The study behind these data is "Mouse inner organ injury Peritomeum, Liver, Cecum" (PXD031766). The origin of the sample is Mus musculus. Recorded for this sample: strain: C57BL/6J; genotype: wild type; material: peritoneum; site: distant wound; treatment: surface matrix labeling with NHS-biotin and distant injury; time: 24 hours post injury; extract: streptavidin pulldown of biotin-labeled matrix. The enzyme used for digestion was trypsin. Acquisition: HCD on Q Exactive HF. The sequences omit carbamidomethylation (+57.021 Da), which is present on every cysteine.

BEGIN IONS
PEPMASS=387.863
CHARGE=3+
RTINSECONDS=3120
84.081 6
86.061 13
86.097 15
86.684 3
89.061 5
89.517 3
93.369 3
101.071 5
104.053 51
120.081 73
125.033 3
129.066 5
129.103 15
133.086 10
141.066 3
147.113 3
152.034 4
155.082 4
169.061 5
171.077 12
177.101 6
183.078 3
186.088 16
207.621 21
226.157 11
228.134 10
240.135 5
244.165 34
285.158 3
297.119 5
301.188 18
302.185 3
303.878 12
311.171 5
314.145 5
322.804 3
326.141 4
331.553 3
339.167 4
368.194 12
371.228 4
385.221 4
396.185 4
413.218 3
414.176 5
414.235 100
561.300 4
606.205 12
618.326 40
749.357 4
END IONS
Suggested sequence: GQAGVMGFP[+15.9949]GPK
Match confidence: 0.90
Other candidates: n/a
Modified residues: oxidation on P9; Chemical formula: C51H80N14O15S; Intensity explained: 76%; Backbone bonds with an ion: 9 of 11; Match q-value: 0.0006; Source protein: Collagen alpha-1(I) chain (Col1a1, P11087); Position in protein: 564-575; Organism: Mus musculus; Observed mass: 1160.567 Da
Fragment annotation: 84.081 -> imm. K-NH3 | 101.071 -> imm. Q | 104.053 -> imm. M | 120.081 -> imm. F | 129.066 -> internal AG | 129.103 -> y1-H2O | 147.113 -> y1 | 155.082 -> internal GP | 169.061 -> b2-NH3 | 171.077 -> internal P[+15.9949]G | 186.088 -> b2 | 207.621 -> y4++ | 226.157 -> y2-H2O | 228.134 -> internal AGV | 244.165 -> y2 | 297.119 -> b4-NH3 | 301.188 -> y3 | 314.145 -> b4 | 385.221 -> a5 | 396.185 -> b5-NH3 | 413.218 -> b5 | 414.235 -> y4 | 561.300 -> y5 | 618.326 -> y6 | 749.357 -> y7